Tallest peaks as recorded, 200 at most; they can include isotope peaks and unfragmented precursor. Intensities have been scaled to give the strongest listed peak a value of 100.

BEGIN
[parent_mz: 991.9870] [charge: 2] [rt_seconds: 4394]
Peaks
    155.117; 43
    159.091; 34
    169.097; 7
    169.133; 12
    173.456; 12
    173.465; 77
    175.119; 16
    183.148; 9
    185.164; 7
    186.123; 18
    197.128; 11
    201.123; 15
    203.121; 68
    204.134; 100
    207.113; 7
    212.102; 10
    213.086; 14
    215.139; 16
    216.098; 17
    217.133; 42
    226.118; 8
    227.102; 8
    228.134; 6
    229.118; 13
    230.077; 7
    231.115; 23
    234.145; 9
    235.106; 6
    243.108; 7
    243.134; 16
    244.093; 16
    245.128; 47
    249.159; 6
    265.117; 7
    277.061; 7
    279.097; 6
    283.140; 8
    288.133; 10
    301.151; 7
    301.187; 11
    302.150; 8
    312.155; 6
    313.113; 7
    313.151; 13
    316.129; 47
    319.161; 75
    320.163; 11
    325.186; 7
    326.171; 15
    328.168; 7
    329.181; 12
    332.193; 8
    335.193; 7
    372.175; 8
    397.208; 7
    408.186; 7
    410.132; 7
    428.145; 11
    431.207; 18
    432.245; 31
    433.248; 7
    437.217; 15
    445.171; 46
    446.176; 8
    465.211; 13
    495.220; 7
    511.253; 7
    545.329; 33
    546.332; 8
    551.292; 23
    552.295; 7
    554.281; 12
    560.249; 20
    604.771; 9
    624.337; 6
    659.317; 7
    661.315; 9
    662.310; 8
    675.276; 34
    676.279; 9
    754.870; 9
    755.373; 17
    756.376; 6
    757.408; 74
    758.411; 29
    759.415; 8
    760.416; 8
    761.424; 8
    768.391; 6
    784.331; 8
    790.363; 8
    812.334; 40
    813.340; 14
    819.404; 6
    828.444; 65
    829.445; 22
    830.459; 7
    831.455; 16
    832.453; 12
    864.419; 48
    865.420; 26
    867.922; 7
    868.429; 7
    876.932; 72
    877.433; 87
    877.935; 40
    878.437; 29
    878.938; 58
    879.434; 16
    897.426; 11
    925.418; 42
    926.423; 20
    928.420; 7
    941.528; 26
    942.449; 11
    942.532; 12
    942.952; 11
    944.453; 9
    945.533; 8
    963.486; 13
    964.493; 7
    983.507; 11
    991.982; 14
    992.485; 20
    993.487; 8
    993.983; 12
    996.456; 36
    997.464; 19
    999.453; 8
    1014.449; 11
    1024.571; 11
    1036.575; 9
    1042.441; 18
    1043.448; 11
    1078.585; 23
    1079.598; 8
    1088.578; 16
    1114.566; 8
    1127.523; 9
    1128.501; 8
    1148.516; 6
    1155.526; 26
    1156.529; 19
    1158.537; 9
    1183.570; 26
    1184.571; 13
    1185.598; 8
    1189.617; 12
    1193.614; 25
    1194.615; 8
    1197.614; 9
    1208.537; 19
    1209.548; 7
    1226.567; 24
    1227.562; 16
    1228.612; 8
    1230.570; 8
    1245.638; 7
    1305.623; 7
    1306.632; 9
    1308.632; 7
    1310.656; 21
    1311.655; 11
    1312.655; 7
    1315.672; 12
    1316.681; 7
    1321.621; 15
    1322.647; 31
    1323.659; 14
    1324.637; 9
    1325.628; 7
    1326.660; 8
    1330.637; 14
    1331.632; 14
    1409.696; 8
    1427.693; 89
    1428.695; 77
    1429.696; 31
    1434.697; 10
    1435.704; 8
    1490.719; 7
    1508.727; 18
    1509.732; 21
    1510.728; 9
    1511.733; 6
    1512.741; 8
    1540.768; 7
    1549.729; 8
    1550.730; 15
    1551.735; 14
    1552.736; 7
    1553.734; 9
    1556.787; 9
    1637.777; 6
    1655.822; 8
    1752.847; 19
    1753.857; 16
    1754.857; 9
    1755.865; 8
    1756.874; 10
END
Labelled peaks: 159.091 = imm W | 186.123 = y2-H2O+ | 203.121 = a2+ | 204.134 = y2+ | 231.115 = b2+ | 301.151 = y3-H2O+ | 319.161 = y3+ | 320.163 = y3+ isotope | 326.171 = int. PDL | 328.168 = b3+ | 397.208 = int. IAPD | 431.207 = int. PFW | 432.245 = y4+ | 433.248 = y4+ isotope | 437.217 = int. DHIA | 495.220 = int. EDHI | 545.329 = y5+ | 546.332 = y5+ isotope | 554.281 = int. PDLLD | 560.249 = int. PFWE | 661.315 = b5+ | 662.310 = b11++ | 675.276 = int. PFWED | 676.279 = int. PFWED isotope | 754.870 = y13++ | 757.408 = y7+ | 758.411 = y7+ isotope | 759.415 = y7+ 2nd isotope | 790.363 = b6+ | 812.334 = int. PFWEDH | 813.340 = int. PFWEDH isotope | 819.404 = y14-H2O++ | 828.444 = y8+ | 829.445 = y8+ isotope | 867.922 = y15-H2O++ | 868.429 = y15-H2O++ isotope | 876.932 = y15++ | 877.433 = y15++ isotope | 877.935 = y15++ 2nd isotope | 878.437 = y15++ 3rd isotope | 941.528 = y9+ | 942.449 = y16++ | 942.532 = y9+ isotope | 942.952 = y16++ isotope | 991.982 = parent++ | 992.485 = parent++ isotope | 1014.449 = a8+ | 1042.441 = b8+ | 1043.448 = b8+ isotope | 1078.585 = y10+ | 1079.598 = y10+ isotope | 1155.526 = b9+ | 1156.529 = b9+ isotope | 1193.614 = y11+ | 1194.615 = y11+ isotope | 1226.567 = b10+ | 1227.562 = b10+ isotope | 1322.647 = y12+ | 1323.659 = y12+ isotope | 1490.719 = y13-H2O+ | 1508.727 = y13+ | 1509.732 = y13+ isotope | 1510.728 = y13+ 2nd isotope | 1511.733 = y13+ 3rd isotope | 1637.777 = y14-H2O+ | 1752.847 = y15+ | 1753.857 = y15+ isotope | 1754.857 = y15+ 2nd isotope | 1755.865 = y15+ 3rd isotope
Call: VMPFWEDHIAPDLLDGK
Match confidence: 99%
Alternative assignments: none
Chemical formula: C92H135N21O26S
Calculated mass: 1981.9608 Da
Mass error: -0.7 ppm
Intensity explained: 45%
Bond coverage: 15 of 16

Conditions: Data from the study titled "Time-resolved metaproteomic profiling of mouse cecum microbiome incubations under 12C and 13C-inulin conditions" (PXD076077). The peptides come from proteins digested with trypsin. Spectra were acquired by HCD fragmentation; the instrument was Orbitrap Fusion.